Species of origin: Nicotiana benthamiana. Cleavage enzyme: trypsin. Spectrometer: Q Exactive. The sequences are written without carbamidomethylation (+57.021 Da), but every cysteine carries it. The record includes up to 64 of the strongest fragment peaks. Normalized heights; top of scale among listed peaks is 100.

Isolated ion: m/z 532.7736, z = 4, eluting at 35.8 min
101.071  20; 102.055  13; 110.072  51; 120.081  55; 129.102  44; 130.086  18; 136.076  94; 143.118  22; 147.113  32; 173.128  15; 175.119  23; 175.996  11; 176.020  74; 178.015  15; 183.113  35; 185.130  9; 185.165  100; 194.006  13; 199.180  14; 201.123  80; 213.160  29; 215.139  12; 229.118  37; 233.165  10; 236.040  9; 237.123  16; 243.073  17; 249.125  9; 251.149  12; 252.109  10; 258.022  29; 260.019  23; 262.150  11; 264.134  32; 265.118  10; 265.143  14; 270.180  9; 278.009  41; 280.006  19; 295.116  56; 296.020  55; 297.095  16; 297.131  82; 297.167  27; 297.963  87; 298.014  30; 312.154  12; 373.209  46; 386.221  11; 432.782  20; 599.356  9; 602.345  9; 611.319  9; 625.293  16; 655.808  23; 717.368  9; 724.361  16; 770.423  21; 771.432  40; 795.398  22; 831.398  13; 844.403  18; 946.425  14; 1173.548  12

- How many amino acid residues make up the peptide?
  Its length is 18 residues.

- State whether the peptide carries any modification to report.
  None to report.

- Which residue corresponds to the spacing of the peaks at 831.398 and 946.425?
  Observed difference: 115.027. Matching residue: aspartate (D). Residue mass: 115.027.

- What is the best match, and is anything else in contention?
  IVEVTYIHNLDGYTHPEK
Confidence: 99%

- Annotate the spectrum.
  102.055 immonium E
110.072 immonium H
129.102 y1-H2O
130.086 y1-NH3
136.076 immonium Y
147.113 y1
185.165 a2
213.160 b2
373.209 y3
611.319 y5
655.808 y11++
831.398 y7
844.403 y14++
946.425 y8
1173.548 y10

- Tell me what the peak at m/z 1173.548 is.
  The signal at m/z 1173.548 is annotated y10: the last 10 residues (NLDGYTHPEK), charge 1+.

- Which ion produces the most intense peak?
  Peak at m/z 185.165, assigned a2: the first 2 residues (IV), charge 1+, minus CO.

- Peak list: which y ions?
  y1, y3, y5, y7, y8, y10, y11 and y14.